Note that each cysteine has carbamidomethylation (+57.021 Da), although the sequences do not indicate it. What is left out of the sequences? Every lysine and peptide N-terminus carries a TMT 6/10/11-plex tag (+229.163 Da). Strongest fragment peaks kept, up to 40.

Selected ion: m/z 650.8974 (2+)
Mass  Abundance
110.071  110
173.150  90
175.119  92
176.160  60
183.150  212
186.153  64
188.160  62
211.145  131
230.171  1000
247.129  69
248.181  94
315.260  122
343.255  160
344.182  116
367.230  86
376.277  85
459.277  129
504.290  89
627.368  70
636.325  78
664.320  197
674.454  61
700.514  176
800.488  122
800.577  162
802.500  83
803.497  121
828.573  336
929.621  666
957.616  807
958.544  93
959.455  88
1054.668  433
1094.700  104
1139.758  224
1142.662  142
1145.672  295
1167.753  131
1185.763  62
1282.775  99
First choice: IKQEPLD
ID confidence: 0.50
Other contenders: LKQEPLD (prob. 0.50)
Observed mass: 1299.780 Da
Peak assignments under the best match: 230.171: intact tag, 247.129: y2, 315.260: a1, 343.255: b1, 344.182: y3, 700.514: b2, 800.577: a3, 828.573: b3, 929.621: a4, 957.616: b4, 958.544: y6, 1054.668: b5, 1139.758: a6, 1167.753: b6

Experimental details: The biological source of the sample is Homo sapiens. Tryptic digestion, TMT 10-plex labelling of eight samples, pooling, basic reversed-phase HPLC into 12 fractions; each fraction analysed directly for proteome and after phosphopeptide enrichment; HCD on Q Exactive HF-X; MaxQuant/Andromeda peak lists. Experimental condition: strain: iPSC line with NKX2-1 GFP and SFTPC tdTomato reporters; material: iPSC-derived alveolar epithelial type 2 cells; genotype: doxycycline-inducible KRAS G12D in AAVS1; extract: whole proteome; tmt mix: doxycycline vs vehicle. Proteins were proteolysed with trypsin. Note that the instrument was Q Exactive HF-X. Peaks come from MaxQuant's processed lists, in which most multiply charged fragments are given as 1+.